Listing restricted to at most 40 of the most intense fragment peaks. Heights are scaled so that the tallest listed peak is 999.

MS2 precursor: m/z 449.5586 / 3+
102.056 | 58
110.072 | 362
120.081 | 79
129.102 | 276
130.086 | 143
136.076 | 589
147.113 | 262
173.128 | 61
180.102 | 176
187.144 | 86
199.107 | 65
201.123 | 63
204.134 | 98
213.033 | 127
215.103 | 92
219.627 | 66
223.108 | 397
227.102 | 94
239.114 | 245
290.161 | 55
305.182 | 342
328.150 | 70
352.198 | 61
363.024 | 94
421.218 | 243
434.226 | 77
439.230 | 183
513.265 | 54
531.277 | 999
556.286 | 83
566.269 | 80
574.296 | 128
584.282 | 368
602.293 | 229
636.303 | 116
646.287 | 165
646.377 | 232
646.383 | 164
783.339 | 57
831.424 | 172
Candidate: HTLSYVDPETGK (99%)
Modifications: none | Calculated monoisotopic mass: 1345.6514 Da | Intensity explained: 71% | Bonds covered: 9 of 11 | Source protein: Succinate dehydrogenase [ubiquinone] flavoprotein subunit, mitochondrial (sdha, Q7ZVF3) | Position in protein: 622-633 | Neutral mass: 1345.654 Da | Order taken from the database: H1-T2, V6-D7
Annotated peaks: [(147.113, "y1"), (204.134, "y2"), (305.182, "y3"), (434.226, "y4"), (531.277, "y5"), (239.114, "b2"), (352.198, "b3"), (439.230, "b4"), (602.293, "b5"), (129.102, "y1-H2O"), (130.086, "y1-NH3"), (513.265, "y5-H2O"), (421.218, "b4-H2O"), (584.282, "b5-H2O"), (574.296, "a5"), (173.128, "internal-LS-CO"), (199.107, "internal-PE-CO"), (201.123, "internal-LS"), (215.103, "internal-VD"), (227.102, "internal-PE"), (328.150, "internal-PET"), (102.056, "immonium E"), (110.072, "immonium H"), (136.076, "immonium Y")]

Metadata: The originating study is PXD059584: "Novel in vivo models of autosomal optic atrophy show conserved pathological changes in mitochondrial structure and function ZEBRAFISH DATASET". The sample was prepared from Danio rerio. The sample: material: larval heads. Digestion: trypsin. Which instrument? Q Exactive. Fragments with a clear isotope pattern were recalculated as singly charged ions.